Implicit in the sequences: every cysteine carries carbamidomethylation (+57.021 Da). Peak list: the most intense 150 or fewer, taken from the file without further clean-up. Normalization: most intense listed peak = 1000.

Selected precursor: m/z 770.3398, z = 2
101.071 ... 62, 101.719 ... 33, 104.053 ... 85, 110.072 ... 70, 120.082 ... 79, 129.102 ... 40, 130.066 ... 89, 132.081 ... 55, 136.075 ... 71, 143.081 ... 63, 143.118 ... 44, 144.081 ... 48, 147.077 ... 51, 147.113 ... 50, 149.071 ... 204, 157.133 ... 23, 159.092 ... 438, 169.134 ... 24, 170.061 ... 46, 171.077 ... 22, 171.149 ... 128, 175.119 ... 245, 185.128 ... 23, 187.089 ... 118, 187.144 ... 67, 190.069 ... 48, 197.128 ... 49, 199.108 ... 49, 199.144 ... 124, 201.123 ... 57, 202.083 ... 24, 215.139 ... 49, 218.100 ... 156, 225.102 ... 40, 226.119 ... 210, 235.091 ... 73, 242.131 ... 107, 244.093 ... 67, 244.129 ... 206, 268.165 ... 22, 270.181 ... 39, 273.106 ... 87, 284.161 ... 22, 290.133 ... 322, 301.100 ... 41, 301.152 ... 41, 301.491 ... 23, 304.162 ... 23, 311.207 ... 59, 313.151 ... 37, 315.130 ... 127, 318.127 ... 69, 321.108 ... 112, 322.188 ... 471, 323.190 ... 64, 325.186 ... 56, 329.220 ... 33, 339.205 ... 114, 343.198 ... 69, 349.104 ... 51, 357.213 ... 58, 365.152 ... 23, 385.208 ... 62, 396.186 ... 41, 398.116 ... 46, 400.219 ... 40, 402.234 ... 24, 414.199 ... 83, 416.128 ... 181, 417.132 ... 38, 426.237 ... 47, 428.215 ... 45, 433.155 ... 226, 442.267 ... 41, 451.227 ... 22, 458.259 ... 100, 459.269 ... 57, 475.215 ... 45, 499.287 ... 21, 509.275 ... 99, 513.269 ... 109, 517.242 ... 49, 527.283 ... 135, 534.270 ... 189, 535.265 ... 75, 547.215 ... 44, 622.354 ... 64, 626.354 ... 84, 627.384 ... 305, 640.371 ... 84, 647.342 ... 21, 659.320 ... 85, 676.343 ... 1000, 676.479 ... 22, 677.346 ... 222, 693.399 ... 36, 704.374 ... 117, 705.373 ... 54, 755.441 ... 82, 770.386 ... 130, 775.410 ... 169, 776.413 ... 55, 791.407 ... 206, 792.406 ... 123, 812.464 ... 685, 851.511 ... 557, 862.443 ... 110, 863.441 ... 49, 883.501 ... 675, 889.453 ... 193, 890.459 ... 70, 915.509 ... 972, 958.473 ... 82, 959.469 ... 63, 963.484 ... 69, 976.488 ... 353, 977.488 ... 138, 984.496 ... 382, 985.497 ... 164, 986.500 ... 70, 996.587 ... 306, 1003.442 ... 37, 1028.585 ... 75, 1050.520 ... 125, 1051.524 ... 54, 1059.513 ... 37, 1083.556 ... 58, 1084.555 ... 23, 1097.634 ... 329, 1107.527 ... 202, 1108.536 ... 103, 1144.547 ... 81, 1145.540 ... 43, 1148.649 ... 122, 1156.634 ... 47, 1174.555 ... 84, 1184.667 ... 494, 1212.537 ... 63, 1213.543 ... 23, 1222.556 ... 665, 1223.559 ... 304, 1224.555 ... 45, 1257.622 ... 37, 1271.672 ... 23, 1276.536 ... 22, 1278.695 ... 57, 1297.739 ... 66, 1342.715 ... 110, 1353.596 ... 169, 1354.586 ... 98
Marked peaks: 175.12 [y1+]; 322.19 [y2+]; 451.23 [y3+]; 676.34 [y5+]; 775.41 [y6+]; 889.45 [y7+]; 976.49 [y8+]; 1107.53 [y9+]; 1222.56 [y10+]; 1353.60 [y11+]; 318.13 [b2+]; 433.16 [b3+]; 659.32 [y5-NH3+]; 958.47 [y8-H2O+]; 290.13 [a2+]; 301.15 [internal SNV]; 325.19 [internal VPQ]; 101.07 [imm(Q)]; 104.05 [imm(M)]; 120.08 [imm(F)]; 159.09 [imm(W)]; 323.19 [y2+ M+1]; 677.35 [y5+ M+1]; 776.41 [y6+ M+1]; 890.46 [y7+ M+1]; 959.47 [y8-H2O+ M+1]; 977.49 [y8+ M+1]; 1108.54 [y9+ M+1]; 1223.56 [y10+ M+1]; 1224.56 [y10+ M+2]
Proposed peptide: WMDMSNVPQEFR
Estimated confidence: almost certain, 99%
Mods: none
Molecular formula: C67H98N18O20S2
Error: +0.3 ppm
Cleavages seen: 10 of 11
From protein: RB transcriptional corepressor like 1 (RBL1, A0A8V0ZZS3)
Taxon: Gallus gallus
Measured neutral mass: 1538.665 Da
Probably mixed in: AATLSTLAGQPLLER (2+, m/z 770.94): 143.08 [b2+]; 244.13 [b3+]; 304.16 [y2+]; 357.21 [b4+]; 627.38 [y5+]; 755.44 [y6+]; 812.46 [y7+]; 883.50 [y8+]; 996.59 [y9+]; 1097.63 [y10+]; 1184.67 [y11+]

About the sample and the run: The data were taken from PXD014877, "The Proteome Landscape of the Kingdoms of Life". The sample: organism: Gallus gallus; fraction: high-pH fraction 7. Cleavage enzyme: trypsin. These are HCD spectra acquired on Q Exactive.